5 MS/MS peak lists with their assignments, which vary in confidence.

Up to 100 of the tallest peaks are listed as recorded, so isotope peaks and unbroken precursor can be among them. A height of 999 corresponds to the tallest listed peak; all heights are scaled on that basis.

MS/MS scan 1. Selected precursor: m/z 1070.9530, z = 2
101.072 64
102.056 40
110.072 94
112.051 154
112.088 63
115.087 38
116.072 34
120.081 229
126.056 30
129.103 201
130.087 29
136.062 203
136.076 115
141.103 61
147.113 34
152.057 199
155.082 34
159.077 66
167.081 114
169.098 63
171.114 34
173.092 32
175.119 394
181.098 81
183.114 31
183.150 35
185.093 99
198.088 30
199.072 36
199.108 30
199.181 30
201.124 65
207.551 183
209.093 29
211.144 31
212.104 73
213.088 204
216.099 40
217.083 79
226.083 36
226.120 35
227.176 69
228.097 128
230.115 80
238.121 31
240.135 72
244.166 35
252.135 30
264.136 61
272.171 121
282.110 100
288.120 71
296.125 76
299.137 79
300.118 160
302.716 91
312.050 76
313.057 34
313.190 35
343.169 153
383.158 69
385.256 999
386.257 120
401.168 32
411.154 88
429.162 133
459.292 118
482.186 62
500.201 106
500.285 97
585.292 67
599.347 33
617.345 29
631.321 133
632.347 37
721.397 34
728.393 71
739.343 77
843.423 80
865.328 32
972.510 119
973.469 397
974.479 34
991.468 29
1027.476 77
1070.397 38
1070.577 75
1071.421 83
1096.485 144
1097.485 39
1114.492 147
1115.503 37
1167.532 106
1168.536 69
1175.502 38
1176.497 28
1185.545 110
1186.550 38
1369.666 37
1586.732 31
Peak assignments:
y1 +R: 175.119
y3 +PL: 385.256
y4 +D: 500.285
y5 +V: 599.347
y6 +E: 728.393
y7 +D: 843.423
y9-H3PO4: 1027.476
y10-H3PO4: 1114.492
y11-H3PO4: 1185.545
y13-H3PO4: 1369.666
b3-H2O: 228.097
int. PDS-H2O: 282.110
int. SEA: 288.120
int. PDS: 300.118
int. STPD: 401.168
int. PDSE: 429.162
int. PDSEA: 500.201
E immonium: 102.056
R-NH3 immonium: 112.088
y3 iso1: 386.257
y10-H3PO4 iso1: 1115.503
y11-H3PO4 iso1: 1186.550
Candidate peptides:
#1 GSTPDSEALASS(ph)DDEVDPLR 0.75
#2 GSTPDSEALAS(ph)SDDEVDPLR 0.25
Too few site-determining ions to place the modification firmly.
Organism: Neurospora crassa

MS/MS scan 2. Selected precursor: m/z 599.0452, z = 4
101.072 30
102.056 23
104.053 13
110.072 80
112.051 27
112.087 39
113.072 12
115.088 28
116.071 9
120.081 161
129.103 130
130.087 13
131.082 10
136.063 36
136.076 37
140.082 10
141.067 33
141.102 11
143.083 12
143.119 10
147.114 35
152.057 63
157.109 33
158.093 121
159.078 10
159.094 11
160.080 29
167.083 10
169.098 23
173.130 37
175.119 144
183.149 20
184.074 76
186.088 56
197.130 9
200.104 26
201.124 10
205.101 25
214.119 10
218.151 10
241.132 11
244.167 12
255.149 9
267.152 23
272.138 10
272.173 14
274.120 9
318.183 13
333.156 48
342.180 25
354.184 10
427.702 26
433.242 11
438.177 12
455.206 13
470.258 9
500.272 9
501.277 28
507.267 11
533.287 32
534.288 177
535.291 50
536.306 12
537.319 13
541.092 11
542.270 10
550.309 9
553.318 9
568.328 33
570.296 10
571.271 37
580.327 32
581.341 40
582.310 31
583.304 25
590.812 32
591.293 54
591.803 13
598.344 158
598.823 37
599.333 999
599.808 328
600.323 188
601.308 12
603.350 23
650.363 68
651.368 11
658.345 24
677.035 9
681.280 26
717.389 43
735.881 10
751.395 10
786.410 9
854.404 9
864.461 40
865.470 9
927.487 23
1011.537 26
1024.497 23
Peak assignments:
y1 +R: 175.119
y2 +P: 272.173
y5 +PPS: 553.318
y6 +P: 650.363
b6: 681.280
y1-H2O: 157.109
y1-NH3: 158.093
y2-NH3: 255.149
y3-NH3: 342.180
b2-H2O: 267.152
b3-H3PO4: 354.184
b6-H3PO4: 583.304
b10-H3PO4: 927.487
int. LGF: 318.183
Q immonium: 101.072
R-NH3 immonium: 112.087
F immonium: 120.081
y6 iso1: 651.368
Candidate peptides:
#1 RQS(ph)SAAVSASTGDLGFKPPPSPR 0.50
#2 RQSS(ph)AAVSASTGDLGFKPPPSPR 0.30
#3 RQSSAAVS(ph)ASTGDLGFKPPPSPR 0.05
Too few site-determining ions to place the modification firmly.
Organism: Neurospora crassa

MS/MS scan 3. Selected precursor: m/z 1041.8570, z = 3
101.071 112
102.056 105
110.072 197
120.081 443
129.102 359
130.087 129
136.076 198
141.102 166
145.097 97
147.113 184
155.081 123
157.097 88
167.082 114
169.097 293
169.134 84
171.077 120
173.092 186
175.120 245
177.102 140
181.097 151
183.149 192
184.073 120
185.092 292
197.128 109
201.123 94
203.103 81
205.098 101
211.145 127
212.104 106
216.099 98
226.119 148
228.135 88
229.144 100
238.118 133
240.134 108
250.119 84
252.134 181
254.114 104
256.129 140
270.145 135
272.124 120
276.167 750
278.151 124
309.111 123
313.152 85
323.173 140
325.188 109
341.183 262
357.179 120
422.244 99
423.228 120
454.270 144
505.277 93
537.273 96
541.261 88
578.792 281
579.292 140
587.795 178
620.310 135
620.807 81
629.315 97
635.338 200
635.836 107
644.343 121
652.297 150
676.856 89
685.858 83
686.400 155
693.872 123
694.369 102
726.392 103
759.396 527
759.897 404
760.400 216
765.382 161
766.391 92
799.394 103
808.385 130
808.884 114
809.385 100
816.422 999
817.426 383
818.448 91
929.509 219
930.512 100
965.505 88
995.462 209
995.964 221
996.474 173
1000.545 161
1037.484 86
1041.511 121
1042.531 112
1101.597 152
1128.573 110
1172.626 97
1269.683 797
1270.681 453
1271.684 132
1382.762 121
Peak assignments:
y1 +R: 175.120
y2 +T: 276.167
y7: 816.422
y8 +L: 929.509
y9 +A: 1000.545
y10 +T: 1101.597
y11 +A: 1172.626
y12 +P: 1269.683
y12++: 635.338
y13 +L: 1382.762
y7-NH3: 799.394
int. PAT-H2O: 252.134
int. PAT: 270.145
int. PSQ: 313.152
int. PLN: 325.188
int. PATA: 341.183
int. QLD: 357.179
int. PPLN: 422.244
int. PATAL: 454.270
int. PSQLD: 541.261
Q immonium: 101.071
H immonium: 110.072
y12++ iso1: 635.836
y7 iso1: 817.426
y8 iso1: 930.512
y12 iso1: 1270.681
y12 iso2: 1271.684
Candidate peptides:
#1 SSTPPLNT(ph)PSHTQTLVLPATALPSQLDTR 0.30
#2 SST(ph)PPLNTPSHTQTLVLPATALPSQLDTR 0.20
#3 S(ph)STPPLNTPSHTQTLVLPATALPSQLDTR 0.15
#4 SS(ph)TPPLNTPSHTQTLVLPATALPSQLDTR 0.10
Too few site-determining ions to place the modification firmly.

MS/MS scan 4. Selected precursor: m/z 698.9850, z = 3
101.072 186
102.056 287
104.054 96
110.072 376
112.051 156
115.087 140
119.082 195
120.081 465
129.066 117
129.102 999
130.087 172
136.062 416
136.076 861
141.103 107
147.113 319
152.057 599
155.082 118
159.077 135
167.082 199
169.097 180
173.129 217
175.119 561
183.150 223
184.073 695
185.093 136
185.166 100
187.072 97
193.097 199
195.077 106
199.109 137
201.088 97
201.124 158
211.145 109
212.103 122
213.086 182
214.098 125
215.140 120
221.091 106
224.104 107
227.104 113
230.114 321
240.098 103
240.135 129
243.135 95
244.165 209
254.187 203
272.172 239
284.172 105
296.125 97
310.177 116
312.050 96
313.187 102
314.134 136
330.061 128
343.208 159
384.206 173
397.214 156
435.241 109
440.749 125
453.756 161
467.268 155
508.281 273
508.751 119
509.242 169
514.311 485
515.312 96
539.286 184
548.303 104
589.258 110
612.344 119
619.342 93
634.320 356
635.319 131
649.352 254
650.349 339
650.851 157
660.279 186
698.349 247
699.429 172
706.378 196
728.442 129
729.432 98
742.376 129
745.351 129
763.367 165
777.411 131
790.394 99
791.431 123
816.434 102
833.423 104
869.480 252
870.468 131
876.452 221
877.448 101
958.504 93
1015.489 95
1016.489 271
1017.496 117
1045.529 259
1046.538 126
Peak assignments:
y1 +K: 147.113
y5: 548.303
y6 +A: 619.342
y6++: 310.177
y7 +S: 706.378
y8 +A: 777.411
y1-H2O: 129.102
y1-NH3: 130.087
y10-H2O++: 509.242
b2-NH3: 240.135
b2-H2O++: 120.081
b8-H3PO4: 833.423
a1: 101.072
E immonium: 102.056
H immonium: 110.072
Candidate peptides:
#1 QKHGIAES(ph)EEEASASSNLK 0.90
Calculated monoisotopic mass: 2093.9267 Da
Precursor error: +3.1 ppm
Organism: Neurospora crassa
Order not shown by the fragments: Q1-E11, S15-L18

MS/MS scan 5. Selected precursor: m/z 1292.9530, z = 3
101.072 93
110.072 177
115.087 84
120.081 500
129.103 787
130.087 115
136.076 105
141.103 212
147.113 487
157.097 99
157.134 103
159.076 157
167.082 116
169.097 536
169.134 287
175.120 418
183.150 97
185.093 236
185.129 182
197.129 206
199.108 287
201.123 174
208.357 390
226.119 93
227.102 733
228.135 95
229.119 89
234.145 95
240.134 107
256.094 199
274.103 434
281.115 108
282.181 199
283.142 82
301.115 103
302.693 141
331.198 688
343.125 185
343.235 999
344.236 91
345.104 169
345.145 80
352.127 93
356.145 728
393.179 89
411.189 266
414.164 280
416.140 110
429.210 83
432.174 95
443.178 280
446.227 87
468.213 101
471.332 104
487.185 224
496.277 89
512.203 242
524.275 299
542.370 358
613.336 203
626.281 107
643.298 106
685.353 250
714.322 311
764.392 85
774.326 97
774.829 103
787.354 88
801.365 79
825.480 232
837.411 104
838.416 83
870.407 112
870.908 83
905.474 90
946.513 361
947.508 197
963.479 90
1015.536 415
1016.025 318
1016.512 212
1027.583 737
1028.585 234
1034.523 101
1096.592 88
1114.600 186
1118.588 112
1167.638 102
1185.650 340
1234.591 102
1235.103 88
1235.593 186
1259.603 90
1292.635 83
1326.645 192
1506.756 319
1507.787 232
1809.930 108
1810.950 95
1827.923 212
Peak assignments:
y1 +K: 147.113
y3 +PV: 343.235
y4 +K: 471.332
y5 +A: 542.370
y10: 1027.583
y11 +S: 1114.600
y12 +A: 1185.650
b2 +AS: 159.076
b3 +D: 274.103
b4 +A: 345.145
b5 +S: 432.174
b15++: 787.354
y1-H2O: 129.103
y1-NH3: 130.087
y8-H2O: 825.480
y11-H2O: 1096.592
y12-H2O: 1167.638
y18-H3PO4: 1809.930
y18-H3PO4++: 905.474
b3-H2O: 256.094
b5-H2O: 414.164
b14-NH3++: 714.322
b17-H2O++: 870.407
int. GNE: 301.115
int. PEE: 356.145
int. KGNE: 429.210
int. PEME: 487.185
Q immonium: 101.072
y3 iso1: 344.236
b17-H2O++ iso1: 870.908
y10 iso1: 1028.585
Candidate peptides:
#1 ASDASPEMEQVKGNELAIVPEES(ph)SIASPSSVDAKPVK 0.40
#2 ASDASPEMEQVKGNELAIVPEESS(ph)IASPSSVDAKPVK 0.30
#3 ASDAS(ph)PEMEQVKGNELAIVPEESSIASPSSVDAKPVK 0.10
Too few site-determining ions to place the modification firmly.
Organism: Neurospora crassa

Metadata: Sample: Neurospora crassa. The proteins underwent trypsin digestion. The measurements were made on Q Exactive.